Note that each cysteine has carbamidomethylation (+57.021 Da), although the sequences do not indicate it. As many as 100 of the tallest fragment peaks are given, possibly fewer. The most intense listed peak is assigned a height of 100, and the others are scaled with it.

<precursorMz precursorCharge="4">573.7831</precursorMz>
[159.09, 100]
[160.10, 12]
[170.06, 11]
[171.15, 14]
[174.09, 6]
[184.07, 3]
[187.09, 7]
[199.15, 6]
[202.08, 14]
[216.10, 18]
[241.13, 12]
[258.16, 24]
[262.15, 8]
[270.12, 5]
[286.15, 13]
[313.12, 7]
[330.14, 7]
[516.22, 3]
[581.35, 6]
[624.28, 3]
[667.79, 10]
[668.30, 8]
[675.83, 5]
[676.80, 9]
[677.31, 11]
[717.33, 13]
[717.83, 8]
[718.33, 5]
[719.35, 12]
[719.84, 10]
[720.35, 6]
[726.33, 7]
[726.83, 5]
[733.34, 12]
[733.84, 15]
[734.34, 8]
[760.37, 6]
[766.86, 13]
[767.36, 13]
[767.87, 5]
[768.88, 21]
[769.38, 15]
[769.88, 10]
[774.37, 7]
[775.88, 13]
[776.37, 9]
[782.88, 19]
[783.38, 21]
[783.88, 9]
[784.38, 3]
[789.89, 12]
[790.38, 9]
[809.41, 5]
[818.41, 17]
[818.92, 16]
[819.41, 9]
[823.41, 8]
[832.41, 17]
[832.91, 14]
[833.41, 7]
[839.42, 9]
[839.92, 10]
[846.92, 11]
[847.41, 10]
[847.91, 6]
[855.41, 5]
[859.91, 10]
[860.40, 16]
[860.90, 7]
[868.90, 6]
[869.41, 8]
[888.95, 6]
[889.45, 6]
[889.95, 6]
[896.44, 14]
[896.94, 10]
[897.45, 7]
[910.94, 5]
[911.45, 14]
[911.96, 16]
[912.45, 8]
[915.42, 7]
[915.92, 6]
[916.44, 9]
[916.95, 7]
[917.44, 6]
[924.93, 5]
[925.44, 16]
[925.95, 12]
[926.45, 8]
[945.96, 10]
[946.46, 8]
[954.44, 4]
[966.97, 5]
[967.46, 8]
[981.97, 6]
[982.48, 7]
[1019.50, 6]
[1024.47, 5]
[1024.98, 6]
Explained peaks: no assignments
Plausible peptides: unassigned

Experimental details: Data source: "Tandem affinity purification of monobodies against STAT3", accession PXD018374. Derived from Homo sapiens. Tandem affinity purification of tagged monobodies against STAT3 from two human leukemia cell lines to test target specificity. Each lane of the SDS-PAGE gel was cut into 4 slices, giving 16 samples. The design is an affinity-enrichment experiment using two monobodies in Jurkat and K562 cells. Data were collected on Q Exactive. The fragment scans are low resolution (about ±0.5 m/z).